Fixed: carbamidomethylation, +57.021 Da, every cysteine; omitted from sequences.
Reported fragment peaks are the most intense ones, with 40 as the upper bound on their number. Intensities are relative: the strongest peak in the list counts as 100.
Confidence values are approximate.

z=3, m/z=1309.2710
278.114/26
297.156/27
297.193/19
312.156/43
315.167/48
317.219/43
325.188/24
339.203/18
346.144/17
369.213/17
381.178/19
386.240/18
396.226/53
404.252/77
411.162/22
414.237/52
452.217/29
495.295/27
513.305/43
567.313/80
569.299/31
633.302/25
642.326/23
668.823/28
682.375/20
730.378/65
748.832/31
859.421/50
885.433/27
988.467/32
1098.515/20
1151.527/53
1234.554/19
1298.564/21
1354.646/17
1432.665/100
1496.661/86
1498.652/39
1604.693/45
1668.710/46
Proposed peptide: VGSVAVEDQPDVSAVLSAYNQQGDPTM(+15.99)YEEYYSGLK
How sure: fairly high
Competing matches: none
Modifications: oxidation on M27; Elemental formula: C171H257N41O63S; Intensity explained: 73%; Bonds covered: 14 of 35; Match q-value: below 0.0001; Protein match: Transcription initiation factor TFIID subunit 5 (TAF5, Q15542); Protein's organism: Homo sapiens
Fragment matches:
317.219  y_3
404.252  y_4
567.313  y_5
730.378  y_6
859.421  y_7
988.467  y_8
1151.527  y_9
1298.564  y_10
1496.661  y_12
748.832  y_12²⁺
1668.710  y_14
414.237  b_5
513.305  b_6
885.433  b_9
1354.646  b_14
386.240  y_4-H2O
1432.665  y_12-CH4SO
325.188  b_4-H2O
396.226  b_5-H2O
495.295  b_6-H2O
278.114  int YN
312.156  int PDV
315.167  int GSVA
346.144  int PTM(+15.99)

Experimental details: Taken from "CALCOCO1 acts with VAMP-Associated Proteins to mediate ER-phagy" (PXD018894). Organism(s): Homo sapiens. Conditions of this sample: strain: Flp-In T-REx HEK293; material: cell lysate; genotype: stable expression of EGFP-CALCOCO1; treatment: bait: EGFP-CALCOCO1; extract: GFP immunoprecipitate. The enzyme used for digestion was trypsin. Instrument used: Q Exactive. Fragmentation used: HCD.